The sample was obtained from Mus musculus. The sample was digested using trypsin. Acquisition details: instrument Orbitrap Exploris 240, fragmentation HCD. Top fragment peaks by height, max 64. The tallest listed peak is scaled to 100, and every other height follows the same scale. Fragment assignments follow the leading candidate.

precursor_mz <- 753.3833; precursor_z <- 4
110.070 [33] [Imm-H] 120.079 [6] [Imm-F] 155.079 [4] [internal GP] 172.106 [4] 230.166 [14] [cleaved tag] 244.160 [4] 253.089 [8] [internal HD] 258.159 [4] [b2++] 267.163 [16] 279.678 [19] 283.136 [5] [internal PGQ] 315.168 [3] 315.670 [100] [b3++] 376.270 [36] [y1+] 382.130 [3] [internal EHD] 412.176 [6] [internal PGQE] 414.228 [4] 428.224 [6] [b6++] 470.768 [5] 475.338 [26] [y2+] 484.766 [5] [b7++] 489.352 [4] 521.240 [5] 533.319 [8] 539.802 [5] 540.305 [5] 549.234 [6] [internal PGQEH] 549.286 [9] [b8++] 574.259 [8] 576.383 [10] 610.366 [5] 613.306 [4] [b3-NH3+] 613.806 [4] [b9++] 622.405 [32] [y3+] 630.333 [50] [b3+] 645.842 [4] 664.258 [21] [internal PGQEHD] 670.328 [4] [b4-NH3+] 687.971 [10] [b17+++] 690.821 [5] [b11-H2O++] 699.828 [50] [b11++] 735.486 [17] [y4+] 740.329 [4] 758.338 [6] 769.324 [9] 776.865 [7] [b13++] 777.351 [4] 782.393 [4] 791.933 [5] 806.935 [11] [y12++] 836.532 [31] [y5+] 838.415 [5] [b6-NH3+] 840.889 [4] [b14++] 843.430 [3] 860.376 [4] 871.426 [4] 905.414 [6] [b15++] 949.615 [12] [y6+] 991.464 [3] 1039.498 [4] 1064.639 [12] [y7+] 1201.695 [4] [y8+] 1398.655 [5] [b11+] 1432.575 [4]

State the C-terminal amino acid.
K (lysine).

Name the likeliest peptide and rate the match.
[TMT6plex]-REN[Deamidated]GPALEEGDPGQEHDITLFVK[TMT6plex]
Posterior probability: 98%
Also possible: none close